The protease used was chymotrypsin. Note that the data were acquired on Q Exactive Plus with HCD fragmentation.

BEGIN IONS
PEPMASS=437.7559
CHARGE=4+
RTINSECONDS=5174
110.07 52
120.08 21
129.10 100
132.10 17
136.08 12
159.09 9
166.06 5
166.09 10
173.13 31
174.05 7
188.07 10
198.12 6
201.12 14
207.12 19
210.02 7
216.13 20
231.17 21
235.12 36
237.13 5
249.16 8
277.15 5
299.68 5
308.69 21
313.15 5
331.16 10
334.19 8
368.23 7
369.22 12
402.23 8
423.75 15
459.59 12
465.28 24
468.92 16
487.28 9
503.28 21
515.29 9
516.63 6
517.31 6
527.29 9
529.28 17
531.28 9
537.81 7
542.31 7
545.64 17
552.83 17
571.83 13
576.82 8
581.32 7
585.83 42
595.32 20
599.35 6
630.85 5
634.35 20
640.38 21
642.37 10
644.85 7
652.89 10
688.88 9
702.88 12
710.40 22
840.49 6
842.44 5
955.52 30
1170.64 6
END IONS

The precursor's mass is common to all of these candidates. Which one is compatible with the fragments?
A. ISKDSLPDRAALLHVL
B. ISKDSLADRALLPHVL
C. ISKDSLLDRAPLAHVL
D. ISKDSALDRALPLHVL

Option B, ISKDSLADRALLPHVL.

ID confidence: 99%
Fragment assignments: 110.07: immonium H | 132.10: y1+ | 173.13: a2+ | 201.12: b2+ | 231.17: y2+ | 313.15: int SKD-H2O | 331.16: int SKD | 334.19: int PHV | 368.23: y3+ | 465.28: y4+ | 503.28: a5+ | 516.63: y14+++ | 517.31: y9++ | 529.28: b10++ | 531.28: b5+ | 545.64: y15+++ | 552.83: y10++ | 576.82: b11-H2O++ | 585.83: b11++ | 642.37: b12++ | 652.89: y12++ | 710.40: y13++ | 1170.64: b11+